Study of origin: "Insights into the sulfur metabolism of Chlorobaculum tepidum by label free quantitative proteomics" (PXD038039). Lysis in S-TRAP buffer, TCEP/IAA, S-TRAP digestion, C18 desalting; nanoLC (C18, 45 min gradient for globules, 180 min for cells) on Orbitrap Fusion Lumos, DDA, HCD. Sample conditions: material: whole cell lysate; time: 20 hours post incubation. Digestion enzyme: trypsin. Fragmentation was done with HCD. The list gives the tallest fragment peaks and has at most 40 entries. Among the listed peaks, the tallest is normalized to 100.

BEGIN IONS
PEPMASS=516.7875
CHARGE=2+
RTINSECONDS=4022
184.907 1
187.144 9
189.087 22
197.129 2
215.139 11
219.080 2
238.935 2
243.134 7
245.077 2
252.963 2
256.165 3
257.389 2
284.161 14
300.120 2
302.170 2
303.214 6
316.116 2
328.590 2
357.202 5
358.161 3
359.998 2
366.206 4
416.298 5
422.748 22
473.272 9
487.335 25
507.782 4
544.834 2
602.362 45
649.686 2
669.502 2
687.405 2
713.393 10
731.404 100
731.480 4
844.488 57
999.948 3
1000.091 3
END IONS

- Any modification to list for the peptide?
  No, there is none to report.

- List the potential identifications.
  STIEDALKR
Certainty: 99%

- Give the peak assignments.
    187.144 int(TI-CO)
  189.087 b2
  197.129 int(TI-H2O)
  215.139 int(TI)
  243.134 int(IE)
  245.077 int(ED)
  284.161 b3-H2O
  302.170 b3
  303.214 y2
  316.116 int(EDA)
  357.202 y6-H2O++
  358.161 int(IED)
  366.206 y6++
  416.298 y3
  422.748 y7++
  473.272 y8++
  487.335 y4
  507.782 p-H2O++
  602.362 y5
  713.393 y6-H2O
  731.404 y6
  844.488 y7

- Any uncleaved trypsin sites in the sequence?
  The chain stayed uncut after K8, which makes 1.

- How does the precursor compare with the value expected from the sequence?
  The calculated m/z equals 516.7878; accordingly, the error equals -0.7 ppm.

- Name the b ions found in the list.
  b2 and b3.